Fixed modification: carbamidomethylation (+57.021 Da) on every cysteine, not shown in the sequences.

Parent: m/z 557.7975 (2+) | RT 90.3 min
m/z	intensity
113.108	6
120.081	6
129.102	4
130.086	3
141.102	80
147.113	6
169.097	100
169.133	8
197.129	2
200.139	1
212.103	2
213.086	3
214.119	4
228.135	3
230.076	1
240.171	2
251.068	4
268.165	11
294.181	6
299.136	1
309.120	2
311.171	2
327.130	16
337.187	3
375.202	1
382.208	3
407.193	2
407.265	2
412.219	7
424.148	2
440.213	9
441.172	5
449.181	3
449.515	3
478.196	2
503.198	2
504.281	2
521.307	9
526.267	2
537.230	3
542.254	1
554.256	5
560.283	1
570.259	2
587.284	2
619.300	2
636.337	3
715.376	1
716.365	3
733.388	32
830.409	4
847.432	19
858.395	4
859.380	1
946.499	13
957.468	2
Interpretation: [Delta:H(2)C(2)]-AAVNPDNLFK 0.85
Modified residues: an acetaldehyde adduct on the N-terminus; Share of listed intensity explained: 83%; Cleavages seen: 8 of 9; Protein match: Antifreeze protein (D9Q98_007846, A0A9D4THN4); Taxon: Chlorella vulgaris; Neutral mass: 1113.580 Da; Residues whose order the peaks leave open: A1-A2
Fragment matches: [(147.113, "y1"), (294.181, "y2"), (407.265, "y3"), (521.307, "y4"), (636.337, "y5"), (733.388, "y6"), (847.432, "y7"), (946.499, "y8"), (169.097, "b2"), (268.165, "b3"), (382.208, "b4"), (129.102, "y1-H2O"), (130.086, "y1-NH3"), (504.281, "y4-NH3"), (715.376, "y6-H2O"), (716.365, "y6-NH3"), (830.409, "y7-NH3"), (141.102, "a2"), (240.171, "a3"), (200.139, "NL-CO internal"), (212.103, "NP internal"), (213.086, "PD internal"), (214.119, "VN internal"), (228.135, "NL internal"), (230.076, "DN internal"), (311.171, "VNP internal"), (327.130, "NPD internal"), (375.202, "NLF internal"), (440.213, "PDNL internal"), (441.172, "NPDN internal"), (587.284, "PDNLF internal"), (120.081, "imm(F)")]

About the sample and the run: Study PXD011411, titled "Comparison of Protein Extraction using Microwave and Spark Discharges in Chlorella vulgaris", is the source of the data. The sample derives from Chlorella vulgaris. Pellets bead-homogenised in TRIS/NaCl/TCEP buffer with CHAPS rinse; acetone precipitation, TCEP reduction, iodoacetamide alkylation, trypsin digestion, C18 stage-tip desalting; nano-LC reversed-phase C18 245 min gradient on Q Exactive, DDA Top10 HCD, label-free. Recorded for this sample: material: whole cells; treatment: spark discharge; extract: pellet; time: directly processed. Enzymatic digestion was performed using trypsin. Measured on Q Exactive (HCD).